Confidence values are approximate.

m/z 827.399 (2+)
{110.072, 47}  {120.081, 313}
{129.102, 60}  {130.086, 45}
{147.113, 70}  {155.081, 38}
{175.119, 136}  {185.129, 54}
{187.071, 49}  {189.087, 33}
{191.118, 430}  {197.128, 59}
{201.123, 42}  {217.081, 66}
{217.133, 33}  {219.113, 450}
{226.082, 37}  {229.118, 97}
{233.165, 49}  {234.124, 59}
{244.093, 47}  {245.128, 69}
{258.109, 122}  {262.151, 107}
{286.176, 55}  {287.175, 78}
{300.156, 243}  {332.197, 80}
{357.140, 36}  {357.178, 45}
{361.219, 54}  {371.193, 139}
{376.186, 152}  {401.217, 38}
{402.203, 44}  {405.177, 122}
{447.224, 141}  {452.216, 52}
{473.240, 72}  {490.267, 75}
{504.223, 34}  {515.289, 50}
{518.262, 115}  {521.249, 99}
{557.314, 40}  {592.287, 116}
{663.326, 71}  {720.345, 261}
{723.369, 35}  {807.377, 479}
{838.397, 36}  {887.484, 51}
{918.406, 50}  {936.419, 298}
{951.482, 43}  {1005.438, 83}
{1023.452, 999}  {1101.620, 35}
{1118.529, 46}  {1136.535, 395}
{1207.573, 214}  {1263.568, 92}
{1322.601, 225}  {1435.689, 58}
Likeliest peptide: AFLDALSESGAAC(cam)VSR (0.99)
Modifications: carbamidomethylation on C13
Formula: C69H112N20O25S
Calculated monoisotopic mass: 1652.7828 Da
Cleavages seen: 14 of 15
Order not fixed by the main ion series: A1-F2
Matched peaks:
imm. F: 120.081
y1: 175.119
internal AL: 185.129
internal DA: 187.071
internal SE-CO: 189.087
a2: 191.118
internal LS: 201.123
internal SE: 217.081
b2: 219.113
internal LD: 229.118
y2-NH3: 245.128
y2: 262.151
internal LDA: 300.156
b3: 332.197
y3: 361.219
internal FLD: 376.186
b4: 447.224
a5: 490.267
y4-NH3: 504.223
b5: 518.262
y4: 521.249
y5: 592.287
y6: 663.326
y7: 720.345
y8: 807.377
y9-H2O: 918.406
y9: 936.419
y10-H2O: 1005.438
y10: 1023.452
y11-H2O: 1118.529
y11: 1136.535
y12: 1207.573
y13: 1322.601
y14: 1435.689

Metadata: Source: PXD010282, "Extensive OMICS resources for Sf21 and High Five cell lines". The study covers Spodoptera frugiperda and Trichoplusia ni. Sample conditions: strain: Sf21; material: cells; extract: tryptic peptides, high pH reversed-phase prefractionated; method: MaxQuant Andromeda peak list, HCD FTMS. The sample was digested using trypsin. Peaks come from MaxQuant's processed lists, in which most multiply charged fragments are given as 1+.